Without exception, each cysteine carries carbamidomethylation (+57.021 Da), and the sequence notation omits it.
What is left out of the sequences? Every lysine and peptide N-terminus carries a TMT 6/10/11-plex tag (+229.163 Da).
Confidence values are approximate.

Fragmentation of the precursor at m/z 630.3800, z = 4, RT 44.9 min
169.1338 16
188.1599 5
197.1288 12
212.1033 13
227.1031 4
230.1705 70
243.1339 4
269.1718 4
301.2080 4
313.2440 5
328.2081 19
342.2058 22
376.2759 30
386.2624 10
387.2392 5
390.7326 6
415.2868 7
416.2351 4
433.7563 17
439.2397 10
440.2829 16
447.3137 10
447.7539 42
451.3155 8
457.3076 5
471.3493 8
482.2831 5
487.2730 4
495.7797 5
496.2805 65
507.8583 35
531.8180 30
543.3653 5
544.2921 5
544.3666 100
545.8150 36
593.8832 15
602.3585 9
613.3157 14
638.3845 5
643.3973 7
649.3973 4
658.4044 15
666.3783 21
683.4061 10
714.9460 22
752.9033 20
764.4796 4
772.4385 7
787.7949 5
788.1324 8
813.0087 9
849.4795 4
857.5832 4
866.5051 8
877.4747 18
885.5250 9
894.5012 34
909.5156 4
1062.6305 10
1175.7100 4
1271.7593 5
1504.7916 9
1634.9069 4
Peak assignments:
376.28  y1 +K
447.31  y2 +A
544.37  y3 +P
451.32  y4^2 +K
507.86  y5^2 +L
593.88  y7^2 +GD
658.40  y8^2 +E
714.95  y9^2 +I
764.48  y10^2 +V
813.01  y11^2 +P
301.21  b1 +A
457.31  b2 +R
683.41  b4 +PE
342.21  b4^2
390.73  b5^2 +P
894.50  b6 +N
447.75  b6^2
496.28  b7^2 +P
545.82  b8^2 +V
602.36  b9^2 +I
1504.79  b12 +EGD
752.90  b12^2
649.40  y8-H2O^2
440.28  b2-NH3
269.17  b3-NH3^2
666.38  b4-NH3
877.47  b6-NH3
439.24  b6-NH3^2
487.27  b7-H2O^2
866.51  a6
169.13  int. PV-CO
197.13  int. PV
212.10  int. PN
227.10  int. PE
243.13  int. IE
471.35  int. LK
643.40  int. GDLK
230.17  tag ion
Peptide call: ARPEPNPVIEGDLKPAK (high)
Calculated monoisotopic mass: 2517.4887 Da | Matched intensity: 78% | Bond coverage: 14 of 16 | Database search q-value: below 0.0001 | Taxon: Mus musculus | Measured neutral mass: 2517.491 Da | Order taken from the database: P3-E4, G11-D12

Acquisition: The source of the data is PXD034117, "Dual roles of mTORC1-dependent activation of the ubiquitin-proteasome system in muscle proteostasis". Sample organism: Mus musculus. The sample: material: skeletal muscle. Cleaved with trypsin. The measurements were made on Q Exactive HF.